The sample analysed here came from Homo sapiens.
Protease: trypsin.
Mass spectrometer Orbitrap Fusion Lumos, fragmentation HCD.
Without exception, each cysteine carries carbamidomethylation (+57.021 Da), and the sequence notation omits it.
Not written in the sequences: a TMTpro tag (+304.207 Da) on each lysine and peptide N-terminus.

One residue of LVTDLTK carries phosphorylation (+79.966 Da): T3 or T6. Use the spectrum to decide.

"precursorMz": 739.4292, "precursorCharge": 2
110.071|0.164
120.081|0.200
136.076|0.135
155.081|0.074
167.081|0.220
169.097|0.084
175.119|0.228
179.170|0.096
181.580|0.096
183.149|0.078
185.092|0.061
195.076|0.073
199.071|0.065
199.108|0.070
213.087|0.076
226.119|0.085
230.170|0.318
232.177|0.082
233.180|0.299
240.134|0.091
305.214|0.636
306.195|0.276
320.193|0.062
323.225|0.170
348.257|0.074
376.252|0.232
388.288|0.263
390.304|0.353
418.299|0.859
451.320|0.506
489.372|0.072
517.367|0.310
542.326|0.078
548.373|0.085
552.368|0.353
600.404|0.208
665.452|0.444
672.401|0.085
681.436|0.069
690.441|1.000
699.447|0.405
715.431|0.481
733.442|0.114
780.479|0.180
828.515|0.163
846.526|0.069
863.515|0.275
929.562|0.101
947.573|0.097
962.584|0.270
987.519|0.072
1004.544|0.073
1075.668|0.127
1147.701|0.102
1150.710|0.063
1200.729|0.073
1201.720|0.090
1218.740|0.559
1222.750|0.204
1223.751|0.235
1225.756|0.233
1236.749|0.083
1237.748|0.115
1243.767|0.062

The site that agrees with y2 at 552.368, y3 at 665.452 and y4 at 780.479 is T3 and not T6. Site assignment: T3 (LVT[Phospho]DLTK).

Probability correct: 99%
Peak labels: y1 = 451.320 | y2 = 552.368 | y3 = 665.452 | y4 = 780.479 | b1 = 418.299 | b2 = 517.367 | y5-H3PO4 = 863.515 | y6-H3PO4 = 962.584 | b3-H3PO4 = 600.404 | b4-H3PO4 = 715.431 | b5-H3PO4 = 828.515 | b6-H3PO4 = 929.562 | a1 = 390.304 | a2 = 489.372 | prec-H3PO4++ = 690.441 | tag ion = 305.214